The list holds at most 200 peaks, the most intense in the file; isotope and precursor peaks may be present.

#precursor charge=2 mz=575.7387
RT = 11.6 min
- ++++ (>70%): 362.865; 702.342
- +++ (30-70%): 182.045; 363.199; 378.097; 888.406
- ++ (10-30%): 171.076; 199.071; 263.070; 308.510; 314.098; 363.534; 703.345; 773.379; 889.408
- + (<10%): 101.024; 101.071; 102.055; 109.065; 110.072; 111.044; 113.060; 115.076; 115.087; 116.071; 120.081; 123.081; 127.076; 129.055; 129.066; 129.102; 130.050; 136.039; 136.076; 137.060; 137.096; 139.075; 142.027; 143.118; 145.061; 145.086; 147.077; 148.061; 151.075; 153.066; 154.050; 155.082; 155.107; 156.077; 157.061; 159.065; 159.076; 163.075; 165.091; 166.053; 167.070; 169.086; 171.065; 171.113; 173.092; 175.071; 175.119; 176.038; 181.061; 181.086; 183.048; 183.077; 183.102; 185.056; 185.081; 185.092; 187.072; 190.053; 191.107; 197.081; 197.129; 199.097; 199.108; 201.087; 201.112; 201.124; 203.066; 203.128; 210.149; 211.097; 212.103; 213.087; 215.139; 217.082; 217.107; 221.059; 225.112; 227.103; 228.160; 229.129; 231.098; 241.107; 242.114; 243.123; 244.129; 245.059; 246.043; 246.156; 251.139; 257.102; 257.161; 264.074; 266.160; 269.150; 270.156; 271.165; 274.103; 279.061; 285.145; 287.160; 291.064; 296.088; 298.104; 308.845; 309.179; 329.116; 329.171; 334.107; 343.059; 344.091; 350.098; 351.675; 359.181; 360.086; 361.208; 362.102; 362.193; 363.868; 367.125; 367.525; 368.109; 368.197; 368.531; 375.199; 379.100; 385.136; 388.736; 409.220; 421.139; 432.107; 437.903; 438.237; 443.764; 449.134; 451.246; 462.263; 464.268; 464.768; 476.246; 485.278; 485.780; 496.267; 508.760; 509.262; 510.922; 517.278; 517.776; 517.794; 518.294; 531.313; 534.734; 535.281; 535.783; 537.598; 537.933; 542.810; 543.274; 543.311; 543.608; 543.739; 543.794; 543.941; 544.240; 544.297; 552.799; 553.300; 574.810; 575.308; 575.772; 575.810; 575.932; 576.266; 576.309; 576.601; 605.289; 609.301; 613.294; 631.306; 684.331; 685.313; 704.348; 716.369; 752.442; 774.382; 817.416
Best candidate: DM(+15.99)DAPETERA (firm)
Modified residues: oxidation on M2
Theoretical neutral mass: 1149.4608 Da
Bonds covered: 7 of 9
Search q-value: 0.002
Residues the ladder does not order: D1-M2, R9-A10
Matched peaks:
ion	m/z
y2	246.156
y3	375.199
y4	476.246
y5	605.289
y6	702.342
y6^2	351.675
y7	773.379
y8	888.406
b2	263.070
b3	378.097
b4	449.134
y2-NH3	229.129
y6-H2O	684.331
y6-NH3	685.313
b2-CH4SO	199.071
b2-H2O	245.059
b3-CH4SO	314.098
b3-H2O	360.086
b4-CH4SO	385.136
a3	350.098
a4	421.139
p-CH4SO^2	543.739
internal-M(+15.99)DA	334.107
internal-PETER	613.294
imm. E	102.055
b2 isotope	264.074
b3 isotope	379.100
p-CH4SO^2 isotope	544.240
y6 isotope	703.345
y6 2nd isotope	704.348
y7 isotope	774.382
y8 isotope	889.408

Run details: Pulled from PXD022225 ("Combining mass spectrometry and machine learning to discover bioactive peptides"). The sample was sourced from Mus musculus. Sample conditions: material: brain; strain: C57BL/KS; genotype: Lepr db/+; health: lean control; time: age 15 weeks. Protease digestion: not performed. Method used for fragmentation: HCD.